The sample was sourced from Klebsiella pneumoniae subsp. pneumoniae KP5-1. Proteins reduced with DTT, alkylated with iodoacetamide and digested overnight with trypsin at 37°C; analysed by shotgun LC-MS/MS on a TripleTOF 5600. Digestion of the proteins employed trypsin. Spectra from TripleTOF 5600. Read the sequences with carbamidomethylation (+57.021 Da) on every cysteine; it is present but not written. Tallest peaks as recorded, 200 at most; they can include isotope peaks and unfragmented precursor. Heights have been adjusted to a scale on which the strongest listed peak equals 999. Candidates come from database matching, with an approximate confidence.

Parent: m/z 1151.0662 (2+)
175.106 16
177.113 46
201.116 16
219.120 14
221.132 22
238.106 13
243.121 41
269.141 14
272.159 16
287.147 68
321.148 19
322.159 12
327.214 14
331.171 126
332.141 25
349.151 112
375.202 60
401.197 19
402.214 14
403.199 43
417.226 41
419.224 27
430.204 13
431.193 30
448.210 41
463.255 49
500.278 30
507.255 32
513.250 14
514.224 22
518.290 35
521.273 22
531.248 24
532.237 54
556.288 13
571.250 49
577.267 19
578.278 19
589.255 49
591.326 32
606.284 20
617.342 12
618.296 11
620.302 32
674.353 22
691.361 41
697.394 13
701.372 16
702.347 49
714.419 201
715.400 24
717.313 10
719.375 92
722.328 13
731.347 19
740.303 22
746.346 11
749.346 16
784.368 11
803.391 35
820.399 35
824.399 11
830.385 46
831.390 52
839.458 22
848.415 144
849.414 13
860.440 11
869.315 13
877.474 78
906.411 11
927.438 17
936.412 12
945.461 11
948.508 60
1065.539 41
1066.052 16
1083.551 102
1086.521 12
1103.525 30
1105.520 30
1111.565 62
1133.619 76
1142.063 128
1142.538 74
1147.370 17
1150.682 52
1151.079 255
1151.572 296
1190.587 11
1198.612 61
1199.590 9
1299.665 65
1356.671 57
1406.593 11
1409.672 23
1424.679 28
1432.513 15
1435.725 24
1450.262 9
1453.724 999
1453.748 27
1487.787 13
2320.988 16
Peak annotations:
ion	m/z
int(TGI)	272.159
a3	321.148
b3	349.151
int(TGIE)	401.197
b4-H2O	430.204
b4-NH3	431.193
b4	448.210
y4-H2O	500.278
y4	518.290
b5-H2O	531.248
b5-NH3	532.237
b6-NH3	589.255
b6	606.284
y5	617.342
y6-NH3	697.394
b7-H2O	701.372
b7-NH3	702.347
y6	714.419
b7	719.375
b8-H2O	830.385
b8-NH3	831.390
b8	848.415
b8 M+1	849.414
y7-NH3	860.440
y7	877.474
y17^2	927.438
b9	945.461
y8	948.508
b11-NH3	1086.521
b11	1103.525
y9	1111.565
precursor-H2O^2	1142.063
precursor-NH3^2	1142.538
precursor^2	1151.079
precursor^2 M+1	1151.572
b12	1190.587
y10	1198.612
y11	1299.665
y12	1356.671
b14	1424.679
y13-H2O	1435.725
y13	1453.724
Rank 1: QGYVTGIEPGTSYAYPVTIER - 99%
PTMs: none | Elemental formula: C104H157N25O34 | Precursor mass error: -6.4 ppm | Bonds covered: 14 of 20 | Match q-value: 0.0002 | Measured neutral mass: 2300.118 Da